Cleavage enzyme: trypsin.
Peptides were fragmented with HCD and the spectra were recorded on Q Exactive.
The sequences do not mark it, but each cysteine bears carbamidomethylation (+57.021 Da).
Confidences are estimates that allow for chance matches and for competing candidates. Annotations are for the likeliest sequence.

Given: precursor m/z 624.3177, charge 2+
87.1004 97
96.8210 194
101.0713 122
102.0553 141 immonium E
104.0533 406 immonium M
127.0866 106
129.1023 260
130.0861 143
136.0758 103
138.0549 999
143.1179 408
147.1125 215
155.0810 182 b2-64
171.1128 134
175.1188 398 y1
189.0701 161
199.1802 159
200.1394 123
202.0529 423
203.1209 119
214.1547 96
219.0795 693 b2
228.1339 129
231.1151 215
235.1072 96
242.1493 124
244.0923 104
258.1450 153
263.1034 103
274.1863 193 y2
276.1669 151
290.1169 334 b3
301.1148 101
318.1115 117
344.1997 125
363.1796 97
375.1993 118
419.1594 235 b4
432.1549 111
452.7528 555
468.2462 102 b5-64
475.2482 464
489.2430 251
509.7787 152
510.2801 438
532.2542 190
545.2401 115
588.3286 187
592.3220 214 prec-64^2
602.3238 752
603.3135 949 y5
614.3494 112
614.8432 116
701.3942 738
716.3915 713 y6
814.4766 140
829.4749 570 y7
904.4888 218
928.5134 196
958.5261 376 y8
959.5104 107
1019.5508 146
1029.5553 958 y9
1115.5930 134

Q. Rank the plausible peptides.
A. AM[Oxidation]AELIAEEVR
How sure: near certain, 99%

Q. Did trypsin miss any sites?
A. There are none.

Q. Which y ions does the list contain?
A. y1, y2, y5, y6, y7, y8 and y9.

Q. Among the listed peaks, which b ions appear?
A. b2, b3 and b4.

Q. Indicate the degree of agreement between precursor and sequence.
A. We calculate m/z 624.3186, so the error is -1.5 ppm.